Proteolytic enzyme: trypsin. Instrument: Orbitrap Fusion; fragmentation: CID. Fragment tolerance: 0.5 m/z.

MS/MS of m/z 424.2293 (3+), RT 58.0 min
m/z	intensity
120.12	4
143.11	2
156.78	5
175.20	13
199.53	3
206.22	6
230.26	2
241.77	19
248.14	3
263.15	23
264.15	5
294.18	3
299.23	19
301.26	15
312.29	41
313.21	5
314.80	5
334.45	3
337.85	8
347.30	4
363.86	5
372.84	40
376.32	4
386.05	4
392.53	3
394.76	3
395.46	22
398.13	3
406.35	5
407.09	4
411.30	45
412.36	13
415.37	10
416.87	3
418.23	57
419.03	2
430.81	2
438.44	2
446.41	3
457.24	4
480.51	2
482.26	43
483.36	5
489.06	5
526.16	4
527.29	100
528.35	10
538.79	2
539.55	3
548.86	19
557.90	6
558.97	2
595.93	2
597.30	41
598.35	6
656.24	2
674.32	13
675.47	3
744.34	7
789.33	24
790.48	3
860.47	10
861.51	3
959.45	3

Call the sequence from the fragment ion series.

Taking the precursor at m/z 424.2293 with its charge of 3+, we get a neutral mass of 1269.666 Da.

y series, C-terminal end first, starting from the mass of water plus a proton (19.018):
y1 175.20: +156.18 = R
y2 312.29: +137.09 = H
y3 411.30: +99.01 = V
y4 482.26: +70.96 = A
y5 597.30: +115.04 = D
y6 744.34: +147.04 = F
Last y -> MH+ (whole peptide): 526.33 = a mass that would fit C(+57.02) + H, after taking off the terminal +229.16

For the b series, read from the N-terminus and start from a proton (1.007):
b1 301.26: +300.25 = A with the terminal +229.16
b3 527.29: +226.03 = a mass that would fit E + P, or L/I + L/I
b4 674.32: +147.03 = F
b5 789.33: +115.01 = D
b6 860.47: +71.14 = A
b7 959.45: +98.98 = V
From the last b ion to the whole peptide (MH+, less water): 293.21 = a mass that would fit H + R

Putting the steps together: [TMT6plex]-A<gap 226.03>FDAVHR. This is not a full sequence.

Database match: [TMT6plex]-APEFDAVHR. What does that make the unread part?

The gap of 226.03 is PE, calculated 226.095.
The peptide's calculated mass is 1269.667 Da.

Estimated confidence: near certain, 99%
Ions assigned:
  175.20 y1
  312.29 y2
  411.30 y3
  482.26 y4
  241.77 y4^2
  597.30 y5
  299.23 y5^2
  744.34 y6
  372.84 y6^2
  301.26 b1
  527.29 b3
  674.32 b4
  789.33 b5
  395.46 b5^2
  860.47 b6
  430.81 b6^2
  959.45 b7
  548.86 b8^2
  294.18 y2-H2O
  418.23 prec-H2O^3
  120.12 imm. F
  412.36 y3 13C
  483.36 y4 13C
  528.35 b3 13C
  598.35 y5 13C
  675.47 b4 13C
  790.48 b5 13C
  861.51 b6 13C